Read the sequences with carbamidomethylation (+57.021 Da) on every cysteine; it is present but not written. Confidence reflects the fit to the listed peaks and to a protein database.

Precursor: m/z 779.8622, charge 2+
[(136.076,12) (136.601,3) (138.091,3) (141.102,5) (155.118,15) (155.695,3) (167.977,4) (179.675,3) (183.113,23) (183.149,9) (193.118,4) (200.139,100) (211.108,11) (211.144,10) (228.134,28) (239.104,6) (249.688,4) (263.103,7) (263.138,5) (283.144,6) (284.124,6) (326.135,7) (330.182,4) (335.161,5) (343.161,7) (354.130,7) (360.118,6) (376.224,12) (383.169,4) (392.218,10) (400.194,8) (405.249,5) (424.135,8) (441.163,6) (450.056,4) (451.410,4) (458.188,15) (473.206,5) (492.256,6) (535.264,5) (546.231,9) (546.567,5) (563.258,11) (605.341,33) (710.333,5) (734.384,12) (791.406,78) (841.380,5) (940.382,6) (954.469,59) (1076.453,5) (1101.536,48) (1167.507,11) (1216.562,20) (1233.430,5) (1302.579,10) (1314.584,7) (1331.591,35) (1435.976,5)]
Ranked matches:
1) NLDDFYGEGRYPL | 99%
Mass error: -0.1 ppm | Backbone bonds with an ion: 8 of 12 | Species: Caenorhabditis elegans | Stretches of unproven order: N1-L2, G9-R10, Y11-L13
Peak assignments: {"y3 +YPL": 392.218, "y5 +GR": 605.341, "y6 +E": 734.384, "y7 +G": 791.406, "y8 +Y": 954.469, "y9 +F": 1101.536, "y10 +D": 1216.562, "y11 +D": 1331.591, "b2 +NL": 228.134, "b3 +D": 343.161, "b4 +D": 458.188, "b10": 1167.507, "y2-H2O": 211.144, "b2-NH3": 211.108, "b3-NH3": 326.135, "b4-NH3": 441.163, "a2": 200.139, "int DF": 263.103, "int GEGR": 400.194, "Imm-Y": 136.076}

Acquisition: Source organism: Caenorhabditis elegans. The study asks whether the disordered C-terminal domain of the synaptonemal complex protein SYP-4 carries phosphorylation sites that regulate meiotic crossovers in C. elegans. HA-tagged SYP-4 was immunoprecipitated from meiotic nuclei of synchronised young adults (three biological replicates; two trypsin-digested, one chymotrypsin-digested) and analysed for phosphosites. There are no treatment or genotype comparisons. Conditions of this sample: strain: syp-4::ha(ie29); gfp::cosa-1(meIs8); genotype: HA-tagged SYP-4, GFP-tagged COSA-1; material: meiotic nuclei from germline; time: young adult (48 hours after L1); medium: peptone-enriched nematode growth medium with E. coli OP50; treatment: bait: anti-HA antibody (SYP-4::HA); extract: anti-HA immunoprecipitation, in-gel digestion. Proteolysis: chymotrypsin.